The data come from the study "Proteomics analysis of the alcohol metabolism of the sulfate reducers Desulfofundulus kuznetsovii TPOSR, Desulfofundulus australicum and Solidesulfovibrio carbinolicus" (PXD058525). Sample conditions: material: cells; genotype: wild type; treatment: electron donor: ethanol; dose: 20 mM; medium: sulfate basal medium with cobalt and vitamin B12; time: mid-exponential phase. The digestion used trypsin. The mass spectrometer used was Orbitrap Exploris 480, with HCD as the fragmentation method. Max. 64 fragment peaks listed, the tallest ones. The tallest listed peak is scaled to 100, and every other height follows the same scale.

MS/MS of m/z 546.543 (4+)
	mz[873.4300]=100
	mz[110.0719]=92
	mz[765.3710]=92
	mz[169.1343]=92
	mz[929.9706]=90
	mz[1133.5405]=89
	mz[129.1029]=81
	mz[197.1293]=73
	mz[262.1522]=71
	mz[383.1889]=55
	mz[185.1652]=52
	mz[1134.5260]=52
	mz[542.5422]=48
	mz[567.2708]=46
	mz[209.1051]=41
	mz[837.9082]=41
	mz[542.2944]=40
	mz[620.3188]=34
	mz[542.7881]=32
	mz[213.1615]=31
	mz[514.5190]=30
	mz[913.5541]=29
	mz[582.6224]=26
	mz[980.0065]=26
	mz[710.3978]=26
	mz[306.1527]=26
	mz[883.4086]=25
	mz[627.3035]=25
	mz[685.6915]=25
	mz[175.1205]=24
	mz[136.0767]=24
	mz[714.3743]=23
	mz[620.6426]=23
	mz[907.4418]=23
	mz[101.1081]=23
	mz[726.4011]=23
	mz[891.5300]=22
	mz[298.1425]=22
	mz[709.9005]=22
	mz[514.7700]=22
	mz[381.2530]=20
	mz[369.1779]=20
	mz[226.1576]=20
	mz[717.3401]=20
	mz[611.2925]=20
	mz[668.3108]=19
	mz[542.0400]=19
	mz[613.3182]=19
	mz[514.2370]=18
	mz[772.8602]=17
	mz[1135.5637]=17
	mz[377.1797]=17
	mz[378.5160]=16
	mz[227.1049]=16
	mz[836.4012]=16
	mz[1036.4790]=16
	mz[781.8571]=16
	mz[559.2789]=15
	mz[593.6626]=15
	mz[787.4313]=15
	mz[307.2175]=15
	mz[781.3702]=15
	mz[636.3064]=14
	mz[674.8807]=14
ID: KPVIAIQYHPEAAPGPHDSR 99%
Mods: none
Chemical formula: C98H151N29O28
Matched intensity: 79%
Backbone bonds with an ion: 19 of 19
Order not fixed by the main ion series: none
Marked peaks: a1 (101.1081), immonium H (110.0719), immonium Y (136.0767), internal-PV-CO (169.1343), y1 (175.1205), internal-VI-CO (185.1652), internal-PV (197.1293), internal-VI (213.1615), b2 (226.1576), internal-PE (227.1049), y2 (262.1522), internal-PEA (298.1425), y5 2+ (306.1527), b3-H2O (307.2175), internal-PEAA (369.1779), y3 (377.1797), y11 3+ (378.5160), internal-PVIA (381.2530), y7 2+ (383.1889), y4 (514.2370), y19 4+ (514.5190), y19 4+ isotope (514.7700), precursor-H2O 4+ (542.0400), precursor-NH3 4+ (542.2944), precursor-NH3 4+ isotope (542.5422), precursor-NH3 4+ 2nd isotope (542.7881), y11 2+ (567.2708), y16 3+ (582.6224), y5 (611.2925), y17 3+ (620.3188), y12-NH3 2+ (627.3035), y6 (668.3108), y19 3+ (685.6915), b13 2+ (709.9005), b13 2+ isotope (710.3978), y13 2+ (717.3401), y7 (765.3710), y14-NH3 2+ (772.8602), y14 2+ (781.3702), y8 (836.4012), y15 2+ (837.9082), y16 2+ (873.4300), y9 (907.4418), b8 (913.5541), y17 2+ (929.9706), y10 (1036.4790), y11 (1133.5405)